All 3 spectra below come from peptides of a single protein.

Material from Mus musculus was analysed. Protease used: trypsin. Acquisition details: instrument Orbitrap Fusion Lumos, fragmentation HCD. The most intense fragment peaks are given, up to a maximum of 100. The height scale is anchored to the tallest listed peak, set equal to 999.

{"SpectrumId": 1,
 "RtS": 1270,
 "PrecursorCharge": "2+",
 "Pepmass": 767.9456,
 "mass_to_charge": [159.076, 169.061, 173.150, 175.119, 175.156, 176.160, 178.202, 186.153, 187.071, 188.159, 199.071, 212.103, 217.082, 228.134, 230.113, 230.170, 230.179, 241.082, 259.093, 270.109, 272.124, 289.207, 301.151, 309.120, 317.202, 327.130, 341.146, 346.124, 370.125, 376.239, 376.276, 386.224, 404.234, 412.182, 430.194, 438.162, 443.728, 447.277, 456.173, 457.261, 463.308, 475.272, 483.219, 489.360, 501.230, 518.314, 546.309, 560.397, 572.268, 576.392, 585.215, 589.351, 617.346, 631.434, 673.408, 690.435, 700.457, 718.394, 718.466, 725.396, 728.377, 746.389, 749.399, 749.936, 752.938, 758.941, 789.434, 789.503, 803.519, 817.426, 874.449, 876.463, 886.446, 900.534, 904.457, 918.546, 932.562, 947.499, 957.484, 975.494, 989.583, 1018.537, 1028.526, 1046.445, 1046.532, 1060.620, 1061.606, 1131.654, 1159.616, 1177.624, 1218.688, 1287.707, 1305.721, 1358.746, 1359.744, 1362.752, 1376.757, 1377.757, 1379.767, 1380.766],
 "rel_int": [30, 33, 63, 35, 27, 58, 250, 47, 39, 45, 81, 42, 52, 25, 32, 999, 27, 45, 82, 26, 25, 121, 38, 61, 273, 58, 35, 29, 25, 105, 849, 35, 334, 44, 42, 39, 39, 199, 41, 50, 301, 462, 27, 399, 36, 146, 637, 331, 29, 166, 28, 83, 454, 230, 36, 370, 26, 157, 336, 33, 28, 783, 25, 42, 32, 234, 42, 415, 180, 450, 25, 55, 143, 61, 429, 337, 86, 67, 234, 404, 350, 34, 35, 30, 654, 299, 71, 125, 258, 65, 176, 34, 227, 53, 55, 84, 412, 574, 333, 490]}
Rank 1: [TMT6plex]-SSAAAEASAALK[TMT6plex] (prob. 99%)
Peak assignments:
tag ion 230.170
y1 376.276
b6 746.389
b10 1046.532
b4 546.309
b3 475.272
b5 617.346
b7 817.426
b8 904.457
y6 789.503
b9 975.494
y2 489.360
y8 989.583
y7 918.546
y5 718.466
b2 404.234
y3 560.397
y9 1060.620
b1 317.202
b11 1159.616
b9-H2O 957.484
precursor-H2O^2 758.941
y4 631.434
a3 447.277
y11 1218.688
a6 718.394
a4 518.314
b8-H2O 886.446
y10 1131.654
a1 289.207
a2 376.239
a5 589.351
a9 947.499
y7-H2O 900.534
a8 876.463
b3-H2O 457.261
SAA-H2O internal 212.103
a7 789.434
SAAA internal 301.151
b10-H2O 1028.526
b2-H2O 386.224
a10 1018.537
SAA internal 230.113
SA internal 159.076
b6-H2O 728.377
y5-H2O 700.457
AAE internal 272.124

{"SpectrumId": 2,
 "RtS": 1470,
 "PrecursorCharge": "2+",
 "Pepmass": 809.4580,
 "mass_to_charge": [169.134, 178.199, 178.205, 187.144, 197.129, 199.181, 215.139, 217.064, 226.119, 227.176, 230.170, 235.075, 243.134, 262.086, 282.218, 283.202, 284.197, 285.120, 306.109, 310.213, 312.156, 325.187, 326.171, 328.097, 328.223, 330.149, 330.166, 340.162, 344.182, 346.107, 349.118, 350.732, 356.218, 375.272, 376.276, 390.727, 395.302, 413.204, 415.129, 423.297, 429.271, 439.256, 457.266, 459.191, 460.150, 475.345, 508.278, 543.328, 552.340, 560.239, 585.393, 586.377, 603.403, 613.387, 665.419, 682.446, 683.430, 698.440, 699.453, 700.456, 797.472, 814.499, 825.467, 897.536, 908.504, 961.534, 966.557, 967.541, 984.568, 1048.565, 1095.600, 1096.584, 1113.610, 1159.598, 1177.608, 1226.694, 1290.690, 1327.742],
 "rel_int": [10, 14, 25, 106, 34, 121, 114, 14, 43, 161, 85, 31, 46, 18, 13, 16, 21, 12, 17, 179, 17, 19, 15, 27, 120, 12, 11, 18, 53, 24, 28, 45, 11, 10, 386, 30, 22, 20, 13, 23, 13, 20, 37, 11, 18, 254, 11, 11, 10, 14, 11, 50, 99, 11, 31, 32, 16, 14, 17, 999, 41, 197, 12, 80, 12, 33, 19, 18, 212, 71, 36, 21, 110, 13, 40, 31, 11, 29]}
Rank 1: ILTLESM[Oxidation]NPQVK[TMT6plex] (prob. 99%)
Peak assignments:
y4 700.456
y1 376.276
y2 475.345
y7-CH4SO 984.568
y5 814.499
b3-H2O 310.213
b2 227.176
a2 199.181
b3 328.223
LT internal 215.139
y8-CH4SO 1113.610
LT-CO internal 187.144
y3 603.403
tag ion 230.170
y6-CH4SO 897.536
y7 1048.565
TLE internal 344.182
y3-NH3 586.377
LE internal 243.134
PQ internal 226.119
y5-NH3 797.472
y8 1177.608
LTLE internal 457.266
LT-H2O internal 197.129
y6 961.534
y4-H2O 682.446
SM[Oxidation] internal 235.075
y9-CH4SO 1226.694
y10-CH4SO 1327.742
SM[Oxidation]N internal 349.118
b4-H2O 423.297
PQV internal 325.187
M[Oxidation]N internal 262.086
NPQ internal 340.162
LES-H2O internal 312.156
y4-NH3 683.430
TLE-H2O internal 326.171
SM[Oxidation]-H2O internal 217.064
y8-H2O 1159.598
LES internal 330.166
y3-H2O 585.393
y9 1290.690
b5-H2O 552.340

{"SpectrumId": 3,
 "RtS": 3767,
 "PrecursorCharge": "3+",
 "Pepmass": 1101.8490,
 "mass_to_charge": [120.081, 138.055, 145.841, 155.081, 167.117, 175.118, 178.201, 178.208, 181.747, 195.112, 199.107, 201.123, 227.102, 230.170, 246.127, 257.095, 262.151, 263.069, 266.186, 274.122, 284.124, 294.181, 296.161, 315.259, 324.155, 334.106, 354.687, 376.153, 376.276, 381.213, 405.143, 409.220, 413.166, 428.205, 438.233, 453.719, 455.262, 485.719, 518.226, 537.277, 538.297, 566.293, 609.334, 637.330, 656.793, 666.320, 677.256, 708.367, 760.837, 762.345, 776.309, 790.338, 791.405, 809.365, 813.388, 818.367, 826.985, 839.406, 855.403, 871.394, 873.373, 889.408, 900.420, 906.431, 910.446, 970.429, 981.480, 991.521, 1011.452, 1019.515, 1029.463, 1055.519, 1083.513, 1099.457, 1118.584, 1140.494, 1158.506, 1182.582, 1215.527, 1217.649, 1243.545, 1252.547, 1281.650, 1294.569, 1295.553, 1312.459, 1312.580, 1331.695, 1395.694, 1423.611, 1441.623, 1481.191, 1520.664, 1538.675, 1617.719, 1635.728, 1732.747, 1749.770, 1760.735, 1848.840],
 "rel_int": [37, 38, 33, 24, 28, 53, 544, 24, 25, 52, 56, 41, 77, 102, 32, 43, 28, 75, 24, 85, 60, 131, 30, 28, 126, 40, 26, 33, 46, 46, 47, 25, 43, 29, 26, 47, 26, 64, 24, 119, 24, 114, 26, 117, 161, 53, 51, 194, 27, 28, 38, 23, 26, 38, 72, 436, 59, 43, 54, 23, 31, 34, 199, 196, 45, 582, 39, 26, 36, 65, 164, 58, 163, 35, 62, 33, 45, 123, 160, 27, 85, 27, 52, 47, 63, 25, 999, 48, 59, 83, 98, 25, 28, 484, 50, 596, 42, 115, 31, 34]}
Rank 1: LC[Carbamidomethyl]PPVSGQAAM[Oxidation]DIVVNPPEPGEESFEQFSR (prob. 99%)
Peak assignments:
y11 1312.580
y14 1635.728
y13 1538.675
y14^2 818.367
y7 900.420
y8 1029.463
y11^2 656.793
y10 1215.527
PPV internal 294.181
PPE internal 324.155
y4 537.277
y15 1749.770
PPVSGQ internal 566.293
y12 1441.623
b12 1243.545
b2 274.122
y12-H2O 1423.611
PE internal 227.102
M[Oxidation]D internal 263.069
y6 813.388
y11-NH3 1295.553
EPG internal 284.124
PE-CO internal 199.107
y1 175.118
y5 666.320
PP internal 195.112
y14-H2O 1617.719
y11-H2O 1294.569
AAM[Oxidation]D internal 405.143
PPVS internal 381.213
y9 1158.506
b9 910.446
EPGE internal 413.166
b8 839.406
y15-NH3 1732.747
AM[Oxidation]D internal 334.106
b10 981.480
y14-H2O^2 809.365
imm F 120.081
y8-H2O 1011.452
y16 1848.840
y9-H2O 1140.494
M[Oxidation]DI internal 376.153
a2 246.127
y2 262.151
y13-H2O 1520.664
PP-CO internal 167.117
y13-H2O^2 760.837
PPVSG internal 438.233
y3 409.220
PG internal 155.081

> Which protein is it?
Alanine aminotransferase 2 (Gpt2, Q8BGT5).

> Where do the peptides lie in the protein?
SSAAAEASAALK (25-36), ILTLESMNPQVK (47-58), LCPPVSGQAAMDIVVNPPEPGEESFEQFSR (374-403).

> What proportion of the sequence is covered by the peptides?
A total of 54 of 522 residues (10%).